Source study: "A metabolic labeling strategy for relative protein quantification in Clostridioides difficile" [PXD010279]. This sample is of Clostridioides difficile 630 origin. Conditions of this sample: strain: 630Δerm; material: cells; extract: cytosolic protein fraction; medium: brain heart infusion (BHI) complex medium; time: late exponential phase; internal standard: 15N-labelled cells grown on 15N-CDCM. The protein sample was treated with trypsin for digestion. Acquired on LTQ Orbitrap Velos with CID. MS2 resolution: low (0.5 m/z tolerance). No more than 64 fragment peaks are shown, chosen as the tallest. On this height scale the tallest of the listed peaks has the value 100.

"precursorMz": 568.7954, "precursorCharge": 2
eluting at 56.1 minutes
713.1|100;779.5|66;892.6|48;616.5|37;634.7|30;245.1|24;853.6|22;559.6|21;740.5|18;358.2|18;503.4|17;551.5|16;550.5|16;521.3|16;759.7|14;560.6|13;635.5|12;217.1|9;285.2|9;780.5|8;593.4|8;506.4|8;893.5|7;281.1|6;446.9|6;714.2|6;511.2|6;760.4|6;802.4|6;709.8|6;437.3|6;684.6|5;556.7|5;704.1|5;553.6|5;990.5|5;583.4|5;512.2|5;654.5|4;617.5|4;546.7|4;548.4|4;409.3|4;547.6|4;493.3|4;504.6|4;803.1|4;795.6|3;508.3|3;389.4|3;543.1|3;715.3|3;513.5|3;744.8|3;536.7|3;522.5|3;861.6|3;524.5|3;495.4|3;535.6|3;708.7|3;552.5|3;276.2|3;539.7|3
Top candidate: DELYLNLEK
Probability: 99%
Mods: none | Molecular formula: C51H81N11O18 | Precursor mass error: +0.1 ppm | Intensity explained: 39% | Bonds covered: 7 of 8 | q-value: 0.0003 | Organism: Clostridioides difficile | Residues whose order the peaks leave open: D1-E2
Ion assignments:
217.1: a2
245.1: b2
276.2: y2
358.2: b3
389.4: y3
493.3: a4
503.4: y4
521.3: b4
522.5: b4 M+1
616.5: y5
617.5: y5 M+1
779.5: y6
780.5: y6 M+1
861.6: b7
892.6: y7
893.5: y7 M+1
990.5: b8